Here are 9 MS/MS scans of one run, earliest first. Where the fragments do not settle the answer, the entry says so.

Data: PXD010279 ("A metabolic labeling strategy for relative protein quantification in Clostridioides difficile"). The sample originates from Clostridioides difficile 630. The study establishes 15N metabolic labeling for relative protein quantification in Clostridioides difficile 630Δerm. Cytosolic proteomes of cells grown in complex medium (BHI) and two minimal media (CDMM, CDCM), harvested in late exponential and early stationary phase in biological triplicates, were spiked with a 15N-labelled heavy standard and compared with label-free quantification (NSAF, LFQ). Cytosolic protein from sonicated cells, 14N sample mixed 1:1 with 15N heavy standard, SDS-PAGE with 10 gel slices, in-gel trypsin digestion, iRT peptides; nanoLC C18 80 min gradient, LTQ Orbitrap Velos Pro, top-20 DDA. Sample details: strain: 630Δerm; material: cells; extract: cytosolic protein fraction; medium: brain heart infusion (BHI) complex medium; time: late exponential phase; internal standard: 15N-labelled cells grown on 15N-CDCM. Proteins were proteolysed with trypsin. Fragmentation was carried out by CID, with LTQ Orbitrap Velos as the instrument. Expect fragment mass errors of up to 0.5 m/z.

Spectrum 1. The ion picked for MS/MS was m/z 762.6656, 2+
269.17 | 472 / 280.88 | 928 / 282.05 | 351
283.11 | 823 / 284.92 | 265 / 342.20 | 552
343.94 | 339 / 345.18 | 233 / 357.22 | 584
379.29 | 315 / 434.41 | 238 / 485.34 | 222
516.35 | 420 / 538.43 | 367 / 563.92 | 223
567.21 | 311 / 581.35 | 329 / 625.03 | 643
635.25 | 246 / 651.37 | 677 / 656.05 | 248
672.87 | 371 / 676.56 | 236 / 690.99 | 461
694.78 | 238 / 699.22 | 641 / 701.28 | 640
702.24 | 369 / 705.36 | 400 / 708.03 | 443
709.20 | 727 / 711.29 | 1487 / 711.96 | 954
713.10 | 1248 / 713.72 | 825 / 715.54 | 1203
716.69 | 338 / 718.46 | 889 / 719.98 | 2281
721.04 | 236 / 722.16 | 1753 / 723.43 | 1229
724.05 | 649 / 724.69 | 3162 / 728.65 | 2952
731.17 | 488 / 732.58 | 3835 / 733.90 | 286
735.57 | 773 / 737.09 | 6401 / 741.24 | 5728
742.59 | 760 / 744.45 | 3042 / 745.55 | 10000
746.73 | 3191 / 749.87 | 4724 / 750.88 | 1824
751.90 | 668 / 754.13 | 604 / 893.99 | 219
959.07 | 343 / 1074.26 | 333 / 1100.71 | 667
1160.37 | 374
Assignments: no assignments
Peptide call: no reliable match

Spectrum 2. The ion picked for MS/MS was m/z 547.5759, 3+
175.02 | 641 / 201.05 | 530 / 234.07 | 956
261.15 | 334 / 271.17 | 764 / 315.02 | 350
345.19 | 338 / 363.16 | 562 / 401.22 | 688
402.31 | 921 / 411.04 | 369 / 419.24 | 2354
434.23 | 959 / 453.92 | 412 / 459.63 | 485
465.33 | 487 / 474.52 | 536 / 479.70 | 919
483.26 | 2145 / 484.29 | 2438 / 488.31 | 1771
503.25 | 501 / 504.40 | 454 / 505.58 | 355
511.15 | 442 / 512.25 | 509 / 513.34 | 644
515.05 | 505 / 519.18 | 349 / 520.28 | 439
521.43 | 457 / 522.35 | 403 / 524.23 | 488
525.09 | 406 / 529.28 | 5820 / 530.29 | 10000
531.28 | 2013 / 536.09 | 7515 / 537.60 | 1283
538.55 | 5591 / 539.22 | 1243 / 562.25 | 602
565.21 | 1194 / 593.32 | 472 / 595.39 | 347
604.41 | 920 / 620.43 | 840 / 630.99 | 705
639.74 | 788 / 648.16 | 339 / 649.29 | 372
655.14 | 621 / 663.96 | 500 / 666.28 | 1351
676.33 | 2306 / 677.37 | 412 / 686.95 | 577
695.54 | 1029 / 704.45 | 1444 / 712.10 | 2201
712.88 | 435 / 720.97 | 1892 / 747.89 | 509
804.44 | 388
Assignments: 234.07 = y2 +SK, 363.16 = y3 +E, 434.23 = y4 +A, 562.25 = y5 +Q, 676.33 = y6 +N, 804.44 = y7 +Q, 488.31 = y9²⁺ +GN, 538.55 = y10²⁺ +T, 620.43 = y11²⁺ +Y, 663.96 = y12²⁺ +S, 720.97 = y13²⁺ +N, 201.05 = b2 +AE, 402.31 = b4 +NS, 565.21 = b5 +Y, 666.28 = b6 +T, 419.24 = b8²⁺ +GN, 483.26 = b9²⁺ +Q, 604.41 = b11²⁺ +NQ, 639.74 = b12²⁺ +A, 704.45 = b13²⁺ +E, 345.19 = y3-H2O, 649.29 = b6-NH3, 695.54 = b13-H2O²⁺, 479.70 = y9-NH3²⁺ or y9-H2O²⁺, 677.37 = y6 13C
Peptide call: AENSYTGNQNQAESK (confident, 99%)
Cleavages seen: 11 of 14 | Protein: Class III stress response-related ATPase, AAA+ superfamily (clpC, Q18CA9) | Protein's organism: Clostridioides difficile

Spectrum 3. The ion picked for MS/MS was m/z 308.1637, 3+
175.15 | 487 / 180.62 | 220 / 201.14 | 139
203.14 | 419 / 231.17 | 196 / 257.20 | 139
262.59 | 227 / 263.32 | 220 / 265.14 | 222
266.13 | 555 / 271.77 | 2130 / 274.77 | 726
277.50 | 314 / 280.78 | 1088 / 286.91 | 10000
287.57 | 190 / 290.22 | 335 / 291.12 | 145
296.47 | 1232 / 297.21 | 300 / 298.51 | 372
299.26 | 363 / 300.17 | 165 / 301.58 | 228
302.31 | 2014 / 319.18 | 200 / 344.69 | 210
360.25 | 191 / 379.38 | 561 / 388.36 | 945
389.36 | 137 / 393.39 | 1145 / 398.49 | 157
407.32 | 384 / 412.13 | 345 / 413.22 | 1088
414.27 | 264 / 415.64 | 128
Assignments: no assignments
Peptide call: no peptide assigned

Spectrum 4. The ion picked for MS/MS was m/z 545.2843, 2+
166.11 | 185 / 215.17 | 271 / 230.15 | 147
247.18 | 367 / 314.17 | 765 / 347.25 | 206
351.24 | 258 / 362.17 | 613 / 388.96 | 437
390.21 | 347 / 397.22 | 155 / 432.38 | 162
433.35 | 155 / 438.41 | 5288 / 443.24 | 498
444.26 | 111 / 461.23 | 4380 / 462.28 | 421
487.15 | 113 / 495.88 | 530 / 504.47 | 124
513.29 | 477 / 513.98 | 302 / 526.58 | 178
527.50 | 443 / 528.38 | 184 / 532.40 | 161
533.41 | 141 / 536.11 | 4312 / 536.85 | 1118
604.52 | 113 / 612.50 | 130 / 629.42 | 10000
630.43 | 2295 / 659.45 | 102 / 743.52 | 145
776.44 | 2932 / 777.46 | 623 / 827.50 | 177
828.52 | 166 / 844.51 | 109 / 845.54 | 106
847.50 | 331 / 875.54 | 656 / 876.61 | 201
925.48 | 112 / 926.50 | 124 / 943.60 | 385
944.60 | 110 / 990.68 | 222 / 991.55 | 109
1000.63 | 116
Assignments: 347.25 = y3 +TVK, 629.42 = y6 +PAN, 776.44 = y7 +M[Oxidation], 388.96 = y7²⁺, 875.54 = y8 +V, 438.41 = y8²⁺, 990.68 = y9 +D, 495.88 = y9²⁺, 215.17 = b2 +VD, 314.17 = b3 +V, 943.60 = b9, 443.24 = b4-H2O, 461.23 = b4 or y4, 536.11 = precursor-H2O²⁺, 630.43 = y6 13C, 777.46 = y7 13C, 876.61 = y8 13C, 944.60 = b9 13C, 991.55 = y9 13C
Peptide call: VDVM[Oxidation]PANTVK (confident, 99%)
Cleavages seen: 6 of 9 | Protein: Pyruvate:ferredoxin oxidoreductase (pfo, Q183B6) | Protein's organism: Clostridioides difficile

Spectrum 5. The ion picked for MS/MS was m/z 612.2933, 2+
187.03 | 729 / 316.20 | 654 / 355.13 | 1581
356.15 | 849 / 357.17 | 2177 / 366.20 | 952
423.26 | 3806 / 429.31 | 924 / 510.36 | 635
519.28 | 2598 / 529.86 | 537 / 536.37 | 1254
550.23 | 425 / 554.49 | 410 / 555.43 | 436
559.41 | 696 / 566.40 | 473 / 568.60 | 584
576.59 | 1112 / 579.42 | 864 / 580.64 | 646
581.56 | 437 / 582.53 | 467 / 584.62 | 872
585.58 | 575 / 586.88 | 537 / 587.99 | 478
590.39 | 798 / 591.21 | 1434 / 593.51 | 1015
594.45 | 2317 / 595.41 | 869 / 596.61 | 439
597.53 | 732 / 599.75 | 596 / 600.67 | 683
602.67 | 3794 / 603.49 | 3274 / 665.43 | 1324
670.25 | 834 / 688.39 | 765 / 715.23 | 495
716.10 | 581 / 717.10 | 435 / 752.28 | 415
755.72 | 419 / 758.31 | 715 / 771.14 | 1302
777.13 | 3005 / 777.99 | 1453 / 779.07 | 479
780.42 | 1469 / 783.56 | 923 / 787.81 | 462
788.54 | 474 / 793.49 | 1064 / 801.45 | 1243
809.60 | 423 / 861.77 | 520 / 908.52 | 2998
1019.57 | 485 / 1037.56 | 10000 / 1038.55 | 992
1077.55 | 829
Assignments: 423.26 = y3 +FEK, 536.37 = y4 +I, 665.43 = y5 +E, 793.49 = y6 +Q, 908.52 = y7 +D, 1037.56 = y8 +E, 187.03 = b2 +SV, 316.20 = b3 +E, 559.41 = b5 +DQ, 688.39 = b6 +E, 801.45 = b7 +I, 1077.55 = b9 +FE, 1019.57 = y8-H2O, 670.25 = b6-H2O, 519.28 = y8²⁺ or y4-NH3, 1038.55 = y8 13C
Peptide call: SVEDQEIFEK (confident, 99%)
Cleavages seen: 7 of 9 | Protein: Cell shape-determining protein MreB (mreB2, Q18B05) | Protein's organism: Clostridioides difficile

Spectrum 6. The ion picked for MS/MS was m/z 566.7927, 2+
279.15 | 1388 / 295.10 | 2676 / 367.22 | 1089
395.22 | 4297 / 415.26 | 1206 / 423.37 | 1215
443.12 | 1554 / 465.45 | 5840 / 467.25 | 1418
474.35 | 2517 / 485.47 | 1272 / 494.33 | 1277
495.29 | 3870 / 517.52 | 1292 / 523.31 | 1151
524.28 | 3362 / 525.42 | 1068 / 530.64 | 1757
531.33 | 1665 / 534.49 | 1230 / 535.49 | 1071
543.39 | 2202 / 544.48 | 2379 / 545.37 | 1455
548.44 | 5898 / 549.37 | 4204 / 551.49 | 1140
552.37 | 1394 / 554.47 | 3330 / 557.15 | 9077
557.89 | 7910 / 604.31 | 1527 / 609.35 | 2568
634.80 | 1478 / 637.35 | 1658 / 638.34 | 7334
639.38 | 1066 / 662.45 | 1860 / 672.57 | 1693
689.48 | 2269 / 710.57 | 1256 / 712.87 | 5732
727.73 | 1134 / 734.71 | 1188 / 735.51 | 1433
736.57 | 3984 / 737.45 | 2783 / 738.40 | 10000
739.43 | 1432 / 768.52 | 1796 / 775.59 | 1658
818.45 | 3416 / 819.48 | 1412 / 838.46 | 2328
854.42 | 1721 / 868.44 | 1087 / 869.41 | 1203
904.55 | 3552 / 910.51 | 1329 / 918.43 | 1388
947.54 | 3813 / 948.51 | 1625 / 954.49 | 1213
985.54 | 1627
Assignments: no assignments
Peptide call: no reliable match

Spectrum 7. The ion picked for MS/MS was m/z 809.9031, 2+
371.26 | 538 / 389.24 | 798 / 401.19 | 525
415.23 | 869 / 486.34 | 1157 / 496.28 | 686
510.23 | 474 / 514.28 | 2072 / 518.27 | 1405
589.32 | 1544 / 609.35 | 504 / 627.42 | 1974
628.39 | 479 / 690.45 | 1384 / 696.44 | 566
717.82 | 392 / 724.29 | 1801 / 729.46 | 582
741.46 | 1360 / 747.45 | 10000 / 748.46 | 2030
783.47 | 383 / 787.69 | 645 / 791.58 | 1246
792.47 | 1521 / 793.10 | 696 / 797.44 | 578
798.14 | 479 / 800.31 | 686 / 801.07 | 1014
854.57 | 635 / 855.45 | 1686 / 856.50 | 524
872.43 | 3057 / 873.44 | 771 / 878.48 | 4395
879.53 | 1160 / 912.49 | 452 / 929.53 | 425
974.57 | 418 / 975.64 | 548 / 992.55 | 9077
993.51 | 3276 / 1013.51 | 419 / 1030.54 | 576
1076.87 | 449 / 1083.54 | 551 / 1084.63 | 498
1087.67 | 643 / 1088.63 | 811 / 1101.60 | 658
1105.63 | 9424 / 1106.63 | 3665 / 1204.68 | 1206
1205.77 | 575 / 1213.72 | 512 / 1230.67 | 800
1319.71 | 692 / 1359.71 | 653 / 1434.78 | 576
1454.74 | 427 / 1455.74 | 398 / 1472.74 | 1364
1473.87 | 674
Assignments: 389.24 = y3 +EIK, 518.27 = y4 +E, 589.32 = y5 +A, 690.45 = y6 +T, 747.45 = y7 +G, 878.48 = y8 +M, 992.55 = y9 +N, 1105.63 = y10 +L, 1204.68 = y11 +V, 1319.71 = y12 +D, 1434.78 = y13 +D, 415.23 = b4, 514.28 = b5 +V, 627.42 = b6 +L, 741.46 = b7 +N, 872.43 = b8 +M, 929.53 = b9 +G, 1030.54 = b10 +T, 1101.60 = b11 +A, 1230.67 = b12 +E, 1359.71 = b13 +E, 1472.74 = b14 +I, 371.26 = y3-H2O, 729.46 = y7-H2O, 974.57 = y9-H2O, 1087.67 = y10-H2O, 1088.63 = y10-NH3, 496.28 = b5-H2O, 609.35 = b6-H2O, 854.57 = b8-H2O, 855.45 = b8-NH3, 912.49 = b9-NH3, 1013.51 = b10-NH3, 1083.54 = b11-H2O, 1213.72 = b12-NH3, 1454.74 = b14-H2O, 486.34 = a5, 801.07 = precursor-H2O²⁺, 628.39 = b6 13C, 748.46 = y7 13C, 856.50 = b8-NH3 13C, 873.44 = b8 13C, 879.53 = y8 13C, 993.51 = y9 13C, 1106.63 = y10 13C, 1205.77 = y11 13C, 1473.87 = b14 13C
Peptide call: LADDVLNMGTAEEIK (confident, 99%)
Cleavages seen: 13 of 14 | Protein: Phosphoenolpyruvate-protein phosphotransferase (ptsI, Q183J1) | Protein's organism: Clostridioides difficile

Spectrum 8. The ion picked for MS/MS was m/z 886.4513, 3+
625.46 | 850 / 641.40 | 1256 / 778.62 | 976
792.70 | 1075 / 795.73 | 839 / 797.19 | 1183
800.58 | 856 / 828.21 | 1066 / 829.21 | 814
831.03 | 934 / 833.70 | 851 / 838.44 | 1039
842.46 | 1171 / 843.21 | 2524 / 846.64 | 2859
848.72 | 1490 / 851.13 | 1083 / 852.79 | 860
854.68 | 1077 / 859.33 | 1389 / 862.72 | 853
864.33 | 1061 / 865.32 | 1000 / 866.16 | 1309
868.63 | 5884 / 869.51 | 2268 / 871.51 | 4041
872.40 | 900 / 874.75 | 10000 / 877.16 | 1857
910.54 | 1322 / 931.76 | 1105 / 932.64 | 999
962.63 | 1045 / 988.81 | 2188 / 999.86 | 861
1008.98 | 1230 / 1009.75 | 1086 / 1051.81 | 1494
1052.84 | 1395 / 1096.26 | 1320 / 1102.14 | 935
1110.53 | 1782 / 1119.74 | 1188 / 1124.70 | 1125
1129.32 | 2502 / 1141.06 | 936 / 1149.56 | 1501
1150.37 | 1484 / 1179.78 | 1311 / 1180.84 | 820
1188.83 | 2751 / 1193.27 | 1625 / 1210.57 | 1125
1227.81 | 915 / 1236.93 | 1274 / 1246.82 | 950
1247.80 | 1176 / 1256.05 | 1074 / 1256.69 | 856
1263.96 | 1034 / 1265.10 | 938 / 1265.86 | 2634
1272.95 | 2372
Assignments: no assignments
Peptide call: no peptide assigned

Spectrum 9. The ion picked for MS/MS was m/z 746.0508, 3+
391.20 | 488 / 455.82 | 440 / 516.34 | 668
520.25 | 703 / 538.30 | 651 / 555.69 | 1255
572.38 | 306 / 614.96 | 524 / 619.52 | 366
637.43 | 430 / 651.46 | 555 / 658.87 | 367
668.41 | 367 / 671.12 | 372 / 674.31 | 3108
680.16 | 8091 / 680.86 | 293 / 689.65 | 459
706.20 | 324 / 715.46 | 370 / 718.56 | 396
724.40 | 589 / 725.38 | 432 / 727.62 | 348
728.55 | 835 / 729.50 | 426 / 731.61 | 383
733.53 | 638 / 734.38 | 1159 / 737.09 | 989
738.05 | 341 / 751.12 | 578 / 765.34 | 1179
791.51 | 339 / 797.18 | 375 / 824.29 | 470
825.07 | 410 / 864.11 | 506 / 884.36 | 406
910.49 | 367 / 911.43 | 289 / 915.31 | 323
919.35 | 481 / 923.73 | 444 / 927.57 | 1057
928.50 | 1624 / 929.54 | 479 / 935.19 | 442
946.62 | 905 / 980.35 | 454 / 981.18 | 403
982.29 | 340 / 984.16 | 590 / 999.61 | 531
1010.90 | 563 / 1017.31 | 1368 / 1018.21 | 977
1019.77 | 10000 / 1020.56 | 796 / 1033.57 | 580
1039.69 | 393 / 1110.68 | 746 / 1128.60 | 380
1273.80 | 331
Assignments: 538.30 = y4, 651.46 = y5 +L, 765.34 = y6 +N, 928.50 = y7 +Y, 999.61 = y8 +A, 1128.60 = y9 +E, 864.11 = y15²⁺, 1019.77 = y18²⁺ +PLT, 520.25 = y4-H2O, 910.49 = y7-H2O, 929.54 = y7 13C
Peptide call: VVPLTPTSSILEAYNLM[Oxidation]DEK (probable, 90%)
Cleavages seen: 8 of 19 | Protein: inorganic diphosphatase (ppaC, Q18D73) | Protein's organism: Clostridioides difficile